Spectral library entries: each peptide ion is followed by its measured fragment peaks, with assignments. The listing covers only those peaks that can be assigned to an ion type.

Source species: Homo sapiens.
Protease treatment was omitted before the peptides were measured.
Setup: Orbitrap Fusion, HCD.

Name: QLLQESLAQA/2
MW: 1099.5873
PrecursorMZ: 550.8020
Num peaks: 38
84.0442 50 Imm-E-H2O
86.0963 95 Imm-L/I
90.0548 14 y1
101.0708 52 a1
173.1284 8 internal SL-CO
200.1030 100 y2-H2O
201.0870 47 y2-NH3
201.1234 6 internal SL
214.1550 16 a2
218.1136 52 y2
224.1394 10 b2-H2O
225.1233 5 b2-NH3
242.1499 28 b2
258.1086 12 internal QE
272.1241 25 y3-NH3
289.1508 20 y3
313.1873 9 internal LAQ
327.1299 11 internal QES-H2O
337.2235 8 b3-H2O
338.2074 12 b3-NH3
345.1402 6 internal QES
355.2341 21 b3
371.1923 8 internal LQE
465.2817 8 b4-H2O
466.2662 8 b4-NH3
483.2925 12 b4
489.2666 7 y5
541.7951 13 p-H2O++
594.3240 9 b5-H2O
595.3102 7 b5-NH3
612.3350 18 b5
681.3558 34 b6-H2O
699.3661 34 b6
794.4391 38 b7-H2O
812.4501 66 b7
865.4764 16 b8-H2O
866.4677 13 b8-NH3
883.4871 53 b8
Match probability: 0.99

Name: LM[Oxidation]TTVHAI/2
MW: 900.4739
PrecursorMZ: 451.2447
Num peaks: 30
86.0963 100 Imm-L/I
110.0711 71 Imm-H
132.1018 10 y1
181.1076 7 internal HA-CO
197.1285 6 b2-CH4SO
203.1393 8 y2
209.1035 17 internal HA
237.1348 6 internal VH
249.0906 3 internal M[Oxidation]T
261.1271 26 b2
308.1719 3 internal VHA
338.1826 4 internal TVH
340.1982 25 y3
350.1787 8 b6++
362.1750 4 b3
385.6973 14 b7++
394.7026 5 y7++
419.2459 11 p-CH4SO++
439.2308 10 internal TTVH
439.2671 5 y4
442.2393 30 p-H2O++
498.2920 4 b5-CH4SO
540.3151 10 y5
544.2815 3 b5-H2O
623.3506 3 y6-H2O
641.3622 45 y6
699.3503 3 b6
724.3973 5 y7-CH4SO
770.3860 5 b7
788.3975 13 y7
Match probability: 0.99

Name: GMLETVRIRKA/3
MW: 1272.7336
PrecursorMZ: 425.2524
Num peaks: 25
102.0546 2 Imm-E
104.0525 1 Imm-M
161.0740 17 a2
189.0689 9 b2
201.1231 2 y2-NH3
215.1387 4 internal LE-CO
218.1496 1 y2
243.1337 3 internal LE
302.1532 1 b3
357.2239 1 y3-NH3
362.5642 4 y9+++
406.2448 3 y10+++
413.7666 1 y7-NH3++
422.2800 7 y7++
477.7956 2 y8-H2O++
478.2902 2 y8-NH3++
486.8009 24 y8++
487.3357 1 y4
534.8314 3 y9-NH3++
543.3436 100 y9++
608.8636 2 y10++
626.4099 2 y5-NH3
725.4778 2 y6-NH3
826.5242 5 y7-NH3
955.5673 2 y8-NH3
Match probability: 0.99

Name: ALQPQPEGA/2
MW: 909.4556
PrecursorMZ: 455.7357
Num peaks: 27
84.0442 30 Imm-E-H2O
86.0962 35 Imm-L/I
90.0547 31 y1
101.0707 69 Imm-Q
102.0548 5 Imm-E
129.0656 6 y2-H2O
147.0762 41 y2
157.1334 30 a2
185.1283 22 b2
198.1239 8 internal QP-CO
199.1077 25 internal PE-CO
209.0916 10 internal PE-H2O
226.1187 53 internal QP
227.1026 33 internal PE
258.1083 6 y3-H2O
284.1237 9 internal PEG
285.1923 6 a3
313.1870 44 b3
355.1616 14 y4-H2O
373.1718 100 y4
410.2393 5 b4
452.2136 9 internal PQPE
538.2989 37 b5
580.2747 5 y6-H2O
598.2833 40 y6
764.3920 15 b7
821.4144 7 b8
Match probability: 0.99

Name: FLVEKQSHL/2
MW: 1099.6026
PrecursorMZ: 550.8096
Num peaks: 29
84.0450 8 Imm-E-H2O
84.0814 32 Imm-K-NH3
86.0970 73 Imm-L/I
101.0717 7 Imm-Q
110.0721 32 Imm-H
120.0817 100 Imm-F
132.1027 5 y1
185.1666 10 internal LV-CO
201.1253 9 internal VE-CO
213.1617 4 internal LV
225.1001 11 internal SH
229.1199 5 internal VE
233.1671 69 a2
251.1526 5 y2-H2O
261.1624 37 b2
269.1638 22 y2
356.1970 15 y3
360.2315 5 b3
420.7371 22 y7++
467.2281 5 y4-NH3
471.2681 4 b4-H2O
477.2794 15 y8++
484.2578 7 y4
485.2646 8 b8++
612.3525 13 y5
723.3859 12 y6-H2O
741.3972 34 y6
822.4532 6 y7-H2O
840.4661 48 y7
Match probability: 0.99